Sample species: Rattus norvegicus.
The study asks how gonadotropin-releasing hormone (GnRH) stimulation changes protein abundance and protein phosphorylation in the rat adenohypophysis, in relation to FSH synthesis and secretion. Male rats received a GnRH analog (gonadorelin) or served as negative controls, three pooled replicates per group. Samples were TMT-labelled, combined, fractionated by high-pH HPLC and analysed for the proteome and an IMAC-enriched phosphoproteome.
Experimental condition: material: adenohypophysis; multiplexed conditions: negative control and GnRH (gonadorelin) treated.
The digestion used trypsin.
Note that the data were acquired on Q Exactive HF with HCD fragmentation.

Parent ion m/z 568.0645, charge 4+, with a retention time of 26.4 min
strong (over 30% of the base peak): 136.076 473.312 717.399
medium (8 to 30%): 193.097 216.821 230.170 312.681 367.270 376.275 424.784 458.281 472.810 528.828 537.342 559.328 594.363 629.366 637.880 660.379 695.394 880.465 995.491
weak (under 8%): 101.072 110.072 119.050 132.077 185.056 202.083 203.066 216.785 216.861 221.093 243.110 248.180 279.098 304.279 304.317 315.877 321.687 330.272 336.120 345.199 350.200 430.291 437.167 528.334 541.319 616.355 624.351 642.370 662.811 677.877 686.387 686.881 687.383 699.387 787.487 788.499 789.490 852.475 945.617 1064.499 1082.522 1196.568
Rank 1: [+229.1629]-DLTTGYDSNQPDK[+229.1629]K[+229.1629] [firm, 99%]
Modifications: a TMT 6/10/11-plex tag on the N-terminus, a TMT 6/10/11-plex tag on K13 and a TMT 6/10/11-plex tag on K14
Chemical formula: C90[13C]12H164N21[15N]3O33
Precursor error: +3.6 ppm
Explained intensity: 83%
Source protein: Phosphoglucomutase 2 (Pgm2, F7FLB2)
Species: Rattus norvegicus
Precursor neutral mass: 2268.229 Da
Ions assigned:
- 101.072: imm Q
- 136.076: imm Y
- 185.056: internal-DS-H2O
- 193.097: internal-GY-CO
- 202.083: internal-SN
- 203.066: internal-DS
- 221.093: internal-GY
- 230.170: whole tag
- 243.110: internal-NQ
- 279.098: internal-YD
- 315.877: y(4)+++
- 336.120: internal-GYD
- 345.199: b(1)
- 367.270: y(2)++
- 376.275: y(1)
- 424.784: y(3)++
- 430.291: a(2)
- 437.167: internal-TGYD
- 458.281: b(2)
- 473.312: y(4)++
- 528.334: y(5)-H2O++
- 528.828: y(5)-NH3++
- 537.342: y(5)++
- 541.319: b(3)-H2O
- 559.328: b(3)
- 594.363: y(6)++
- 629.366: y(7)-NH3++
- 637.880: y(7)++
- 642.370: b(4)-H2O
- 660.379: b(4)
- 686.387: y(8)-H2O++
- 686.881: y(8)-NH3++
- 687.383: y(8)-NH3++ iso1
- 695.394: y(8)++
- 699.387: b(5)-H2O
- 717.399: b(5)
- 880.465: b(6)
- 945.617: y(4)
- 995.491: b(7)
- 1082.522: b(8)
- 1196.568: b(9)